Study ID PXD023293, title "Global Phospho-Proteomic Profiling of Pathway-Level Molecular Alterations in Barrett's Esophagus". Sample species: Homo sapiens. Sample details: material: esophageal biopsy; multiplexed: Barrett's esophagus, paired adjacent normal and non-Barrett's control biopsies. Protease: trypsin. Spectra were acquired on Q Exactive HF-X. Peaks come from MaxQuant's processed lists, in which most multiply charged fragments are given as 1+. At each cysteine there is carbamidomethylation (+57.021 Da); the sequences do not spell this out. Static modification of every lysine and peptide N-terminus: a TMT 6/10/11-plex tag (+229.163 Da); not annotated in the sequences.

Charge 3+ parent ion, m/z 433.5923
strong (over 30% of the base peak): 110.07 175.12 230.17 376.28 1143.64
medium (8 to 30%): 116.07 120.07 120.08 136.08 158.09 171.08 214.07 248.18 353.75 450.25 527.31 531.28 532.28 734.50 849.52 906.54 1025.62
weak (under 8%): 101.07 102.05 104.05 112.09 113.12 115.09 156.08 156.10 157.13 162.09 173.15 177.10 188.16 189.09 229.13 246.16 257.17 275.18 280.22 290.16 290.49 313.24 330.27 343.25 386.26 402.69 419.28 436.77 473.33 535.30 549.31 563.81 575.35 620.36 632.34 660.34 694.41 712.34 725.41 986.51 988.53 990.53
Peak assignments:
| m/z | ion |
|---|---|
| 175.12 | y(1) |
| 246.16 | y(2) |
| 450.25 | y(4) |
| 712.34 | y(6) |
| 734.50 | b(2) |
| 849.52 | b(3) |
| 906.54 | b(4) |
| 527.31 | b(5)(2+) |
| 158.09 | y(1)-17 |
| 229.13 | y(2)-17 |
| 112.09 | immonium R-17 |
| 120.08 | immonium F |
| 230.17 | intact tag |
Interpretation: KFDGFAR
Certainty: 0.99
Modified residues: only the fixed ones
Precursor error: +0.2 ppm
Intensity explained: 38%
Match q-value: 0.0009
Organism: Homo sapiens
Observed mass: 1297.755 Da